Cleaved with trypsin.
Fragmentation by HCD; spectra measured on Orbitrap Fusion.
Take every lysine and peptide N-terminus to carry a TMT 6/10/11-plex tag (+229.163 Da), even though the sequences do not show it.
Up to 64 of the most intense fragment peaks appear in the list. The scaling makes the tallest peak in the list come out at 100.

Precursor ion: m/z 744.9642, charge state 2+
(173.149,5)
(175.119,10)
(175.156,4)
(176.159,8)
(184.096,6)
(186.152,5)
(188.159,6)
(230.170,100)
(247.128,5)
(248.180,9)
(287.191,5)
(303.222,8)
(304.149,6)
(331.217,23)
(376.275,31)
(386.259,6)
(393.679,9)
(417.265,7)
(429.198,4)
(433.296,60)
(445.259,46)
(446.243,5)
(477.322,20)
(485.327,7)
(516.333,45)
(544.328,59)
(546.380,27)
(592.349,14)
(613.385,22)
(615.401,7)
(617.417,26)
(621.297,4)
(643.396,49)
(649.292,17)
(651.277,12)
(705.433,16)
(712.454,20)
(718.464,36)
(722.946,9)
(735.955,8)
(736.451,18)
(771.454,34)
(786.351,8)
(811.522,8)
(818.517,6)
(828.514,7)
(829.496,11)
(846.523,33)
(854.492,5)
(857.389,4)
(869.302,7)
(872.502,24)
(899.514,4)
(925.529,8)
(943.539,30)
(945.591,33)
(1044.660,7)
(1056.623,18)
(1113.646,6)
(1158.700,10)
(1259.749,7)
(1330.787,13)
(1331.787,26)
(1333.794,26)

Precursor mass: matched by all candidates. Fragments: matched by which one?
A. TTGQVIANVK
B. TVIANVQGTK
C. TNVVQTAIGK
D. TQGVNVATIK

C, which is TNVVQTAIGK. Matched b and y ion counts: 5 for A, 5 for B, 18 for C and 5 for D.

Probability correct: 0.90
Interpreted peaks:
whole tag 230.17
a1 303.22
b1 331.22
y1 376.28
a2 417.27
y2 433.30
b2 445.26
a3 516.33
b3 544.33
y3 546.38
a4 615.40
y4 617.42
b4 643.40
y5 718.46
p-H2O++ 735.96
p-NH3++ 736.45
b5 771.45
y6-H2O 828.51
y6-NH3 829.50
y6 846.52
b6-H2O 854.49
b6 872.50
b7-H2O 925.53
b7 943.54
y7 945.59
y8 1044.66
b8 1056.62
b9 1113.65
y9 1158.70